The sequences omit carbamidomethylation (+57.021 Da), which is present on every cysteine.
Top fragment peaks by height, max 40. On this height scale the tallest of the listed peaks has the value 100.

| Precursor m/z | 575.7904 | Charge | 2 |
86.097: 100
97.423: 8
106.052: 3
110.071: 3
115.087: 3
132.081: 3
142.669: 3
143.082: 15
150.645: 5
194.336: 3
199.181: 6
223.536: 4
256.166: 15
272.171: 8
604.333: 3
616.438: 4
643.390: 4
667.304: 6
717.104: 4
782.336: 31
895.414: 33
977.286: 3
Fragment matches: y5 at 667.304, y6 at 782.336, y7 at 895.414, b2 at 143.082, b3 at 256.166, a2 at 115.087, immonium L/I at 86.097
Rank 1: AAIIDEEYAR (0.90)
Elemental formula: C50H79N13O18; Error: -0.3 ppm; Matched intensity: 76%; Bonds covered: 4 of 9; From protein: Glutamate--tRNA ligase (gltX, A0A060HN78); Residues: 152-161; Taxon: Nitrososphaera viennensis; Observed mass: 1149.566 Da; Residues the ladder does not order: E6-R10

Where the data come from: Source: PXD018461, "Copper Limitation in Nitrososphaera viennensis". Origin (species): Nitrososphaera viennensis EN76. The sample: strain: EN76; material: cells; treatment: copper limitation (TETA chelator); time: 13 days; extract: TRIzol protein extract. Enzymatic digestion was performed using trypsin. Run on Q Exactive Plus. The software merged each recognised isotope cluster into one peak at charge 1.